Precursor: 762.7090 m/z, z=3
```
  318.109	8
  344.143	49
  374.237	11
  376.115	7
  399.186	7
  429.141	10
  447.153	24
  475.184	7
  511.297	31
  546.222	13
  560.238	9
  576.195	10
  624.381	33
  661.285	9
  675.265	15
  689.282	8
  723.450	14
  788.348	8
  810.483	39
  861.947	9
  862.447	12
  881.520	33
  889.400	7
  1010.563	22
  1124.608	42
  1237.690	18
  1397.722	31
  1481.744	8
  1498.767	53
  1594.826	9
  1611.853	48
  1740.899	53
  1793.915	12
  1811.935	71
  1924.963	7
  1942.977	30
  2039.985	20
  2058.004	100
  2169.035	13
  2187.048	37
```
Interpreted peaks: 374.237 y3 +NLK; 511.297 y4 +H; 624.381 y5 +L; 723.450 y6 +V; 810.483 y7 +S; 881.520 y8 +A; 1010.563 y9 +E; 1124.608 y10 +N; 1237.690 y11 +L; 1397.722 y12 +C(+57.02); 1498.767 y13 +T; 1611.853 y14 +L; 1740.899 y15 +E; 1811.935 y16 +A; 1942.977 y17 +M; 2058.004 y18 +D; 2187.048 y19 +E; 344.143 b3 +VED; 475.184 b4 +M; 546.222 b5 +A; 675.265 b6 +E; 788.348 b7 +L; 889.400 b8 +T; 1481.744 y13-NH3; 1594.826 y14-NH3; 861.947 y15-H2O^2; 862.447 y15-NH3^2; 1793.915 y16-H2O; 1924.963 y17-H2O; 2039.985 y18-H2O; 2169.035 y19-H2O; 318.109 internal DMA; 376.115 internal EDM; 447.153 internal EDMA
Top candidate: VEDMAELTC(+57.02)LNEASVLHNLK (confidence 0.99)
Modified residues: carbamidomethylation on C9; Calculated monoisotopic mass: 2285.1032 Da; Mass error: +0.9 ppm; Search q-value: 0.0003; Measured neutral mass: 2285.105 Da

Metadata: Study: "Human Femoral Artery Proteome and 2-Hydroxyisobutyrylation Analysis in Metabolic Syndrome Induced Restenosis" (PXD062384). Organism(s): Homo sapiens. Enzyme used for proteolysis: trypsin. MS/MS acquired on timsTOF Pro. Charge deconvolution was applied to those fragments whose charge was readable.